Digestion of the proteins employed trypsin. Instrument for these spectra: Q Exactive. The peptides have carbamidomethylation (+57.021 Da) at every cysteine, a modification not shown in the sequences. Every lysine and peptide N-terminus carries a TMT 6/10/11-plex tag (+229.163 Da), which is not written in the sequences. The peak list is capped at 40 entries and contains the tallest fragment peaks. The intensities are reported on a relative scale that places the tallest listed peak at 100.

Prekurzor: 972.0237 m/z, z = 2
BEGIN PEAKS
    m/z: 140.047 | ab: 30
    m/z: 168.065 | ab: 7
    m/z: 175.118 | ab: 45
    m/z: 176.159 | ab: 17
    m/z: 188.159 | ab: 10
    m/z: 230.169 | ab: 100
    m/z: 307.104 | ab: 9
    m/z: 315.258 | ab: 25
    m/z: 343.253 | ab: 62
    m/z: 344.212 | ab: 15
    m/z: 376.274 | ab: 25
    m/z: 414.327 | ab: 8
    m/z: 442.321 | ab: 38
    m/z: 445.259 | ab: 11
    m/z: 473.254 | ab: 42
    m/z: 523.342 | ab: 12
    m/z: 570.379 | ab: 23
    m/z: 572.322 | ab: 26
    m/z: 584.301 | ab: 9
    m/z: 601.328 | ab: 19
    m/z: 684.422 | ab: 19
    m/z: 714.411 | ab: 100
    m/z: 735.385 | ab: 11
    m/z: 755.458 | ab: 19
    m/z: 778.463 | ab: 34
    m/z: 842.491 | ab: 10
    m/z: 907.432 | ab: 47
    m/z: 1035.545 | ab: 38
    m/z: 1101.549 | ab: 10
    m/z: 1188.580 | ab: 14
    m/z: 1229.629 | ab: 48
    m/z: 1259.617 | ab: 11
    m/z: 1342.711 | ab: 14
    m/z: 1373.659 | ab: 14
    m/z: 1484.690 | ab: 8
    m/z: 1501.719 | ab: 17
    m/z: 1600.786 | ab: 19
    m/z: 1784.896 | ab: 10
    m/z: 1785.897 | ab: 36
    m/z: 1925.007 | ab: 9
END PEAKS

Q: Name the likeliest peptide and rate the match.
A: LVQNASGSGADLPTVER, probability 99%

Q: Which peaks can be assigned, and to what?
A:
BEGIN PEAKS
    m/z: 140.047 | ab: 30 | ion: ?
    m/z: 168.065 | ab: 7 | ion: ?
    m/z: 175.118 | ab: 45 | ion: y1
    m/z: 176.159 | ab: 17 | ion: ?
    m/z: 188.159 | ab: 10 | ion: ?
    m/z: 230.169 | ab: 100 | ion: cleaved tag
    m/z: 307.104 | ab: 9 | ion: ?
    m/z: 315.258 | ab: 25 | ion: a1
    m/z: 343.253 | ab: 62 | ion: b1
    m/z: 344.212 | ab: 15 | ion: ?
    m/z: 376.274 | ab: 25 | ion: ?
    m/z: 414.327 | ab: 8 | ion: a2
    m/z: 442.321 | ab: 38 | ion: b2
    m/z: 445.259 | ab: 11 | ion: ?
    m/z: 473.254 | ab: 42 | ion: ?
    m/z: 523.342 | ab: 12 | ion: ?
    m/z: 570.379 | ab: 23 | ion: b3
    m/z: 572.322 | ab: 26 | ion: ?
    m/z: 584.301 | ab: 9 | ion: y5-NH3
    m/z: 601.328 | ab: 19 | ion: y5
    m/z: 684.422 | ab: 19 | ion: b4
    m/z: 714.411 | ab: 100 | ion: y6
    m/z: 735.385 | ab: 11 | ion: ?
    m/z: 755.458 | ab: 19 | ion: b5
    m/z: 778.463 | ab: 34 | ion: ?
    m/z: 842.491 | ab: 10 | ion: b6
    m/z: 907.432 | ab: 47 | ion: ?
    m/z: 1035.545 | ab: 38 | ion: ?
    m/z: 1101.549 | ab: 10 | ion: y11
    m/z: 1188.580 | ab: 14 | ion: y12
    m/z: 1229.629 | ab: 48 | ion: b11
    m/z: 1259.617 | ab: 11 | ion: y13
    m/z: 1342.711 | ab: 14 | ion: b12
    m/z: 1373.659 | ab: 14 | ion: y14
    m/z: 1484.690 | ab: 8 | ion: y15-NH3
    m/z: 1501.719 | ab: 17 | ion: y15
    m/z: 1600.786 | ab: 19 | ion: y16
    m/z: 1784.896 | ab: 10 | ion: ?
    m/z: 1785.897 | ab: 36 | ion: ?
    m/z: 1925.007 | ab: 9 | ion: ?
END PEAKS